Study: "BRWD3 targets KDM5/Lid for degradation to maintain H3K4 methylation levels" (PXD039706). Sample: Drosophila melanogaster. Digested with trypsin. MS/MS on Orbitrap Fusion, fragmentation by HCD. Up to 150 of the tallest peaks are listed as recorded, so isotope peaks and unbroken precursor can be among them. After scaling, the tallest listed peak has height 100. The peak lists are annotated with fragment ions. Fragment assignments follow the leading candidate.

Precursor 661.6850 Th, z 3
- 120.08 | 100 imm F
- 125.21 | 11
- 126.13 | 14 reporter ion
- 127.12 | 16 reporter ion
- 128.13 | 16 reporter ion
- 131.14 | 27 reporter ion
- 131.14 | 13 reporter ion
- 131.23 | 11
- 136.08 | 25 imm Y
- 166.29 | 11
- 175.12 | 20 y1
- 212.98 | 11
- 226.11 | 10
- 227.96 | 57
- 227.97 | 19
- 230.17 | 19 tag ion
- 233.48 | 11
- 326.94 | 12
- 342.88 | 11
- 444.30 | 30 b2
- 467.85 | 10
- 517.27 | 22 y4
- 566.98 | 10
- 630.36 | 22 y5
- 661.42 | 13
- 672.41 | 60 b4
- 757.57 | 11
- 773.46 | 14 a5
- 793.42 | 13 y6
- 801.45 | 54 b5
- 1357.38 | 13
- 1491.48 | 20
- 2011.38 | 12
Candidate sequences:
1. (tmt)-LTIDEFQNYIINDR	99%
PTMs: a TMT 6/10/11-plex tag on the N-terminus | Molecular formula: C86[13C]4H140N21[15N]O28 | Calculated monoisotopic mass: 1982.0312 Da | Matched intensity: 64% | Cleavages seen: 7 of 13 | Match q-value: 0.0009 | Observed mass: 1982.033 Da | Stretches of unproven order: L1-T2, I3-D4, F6-N8, I11-D13